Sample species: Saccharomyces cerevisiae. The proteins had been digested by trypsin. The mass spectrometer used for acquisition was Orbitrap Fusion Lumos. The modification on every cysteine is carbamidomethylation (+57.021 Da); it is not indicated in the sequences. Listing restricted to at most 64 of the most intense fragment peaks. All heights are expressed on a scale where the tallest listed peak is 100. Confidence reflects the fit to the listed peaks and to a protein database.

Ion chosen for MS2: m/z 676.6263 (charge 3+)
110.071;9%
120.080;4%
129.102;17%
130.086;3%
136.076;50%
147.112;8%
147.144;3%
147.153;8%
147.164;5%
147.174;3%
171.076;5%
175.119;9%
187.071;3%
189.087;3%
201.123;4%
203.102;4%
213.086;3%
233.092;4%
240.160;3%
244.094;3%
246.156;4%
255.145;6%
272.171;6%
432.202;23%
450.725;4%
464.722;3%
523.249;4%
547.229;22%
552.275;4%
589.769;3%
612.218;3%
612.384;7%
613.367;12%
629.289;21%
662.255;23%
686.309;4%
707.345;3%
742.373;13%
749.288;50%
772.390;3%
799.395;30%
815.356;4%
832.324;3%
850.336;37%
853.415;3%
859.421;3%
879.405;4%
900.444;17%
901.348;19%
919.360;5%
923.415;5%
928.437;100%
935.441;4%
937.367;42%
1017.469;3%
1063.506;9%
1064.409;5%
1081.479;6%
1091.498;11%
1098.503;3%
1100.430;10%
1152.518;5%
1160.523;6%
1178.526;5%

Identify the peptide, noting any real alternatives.
LERDDLGEYSTSDDCPR
Assignment confidence: almost certain

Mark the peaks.
y1 175.119; y2 272.171; y3 432.202; y4 547.229; y5 662.255; y6 749.288; y7 850.336; y8 937.367; y9 1100.430; b5 629.289; b6 742.373; b7 799.395; b8 928.437; b8^2+ 464.722; b9 1091.498; b10 1178.526; b10^2+ 589.769; y2-NH3 255.145; y7-H2O 832.324; y8-H2O 919.360; b10-H2O 1160.523; a8 900.444; a9 1063.506; internal ST-H2O 171.076; internal GE 187.071; internal ST 189.087; Imm-Y 136.076

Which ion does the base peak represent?
The ion b8 accounts for m/z 928.437: the first 8 residues (LERDDLGE), charge 1+.

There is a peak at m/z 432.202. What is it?
m/z 432.202 = y3; the last 3 residues (CPR), charge 1+.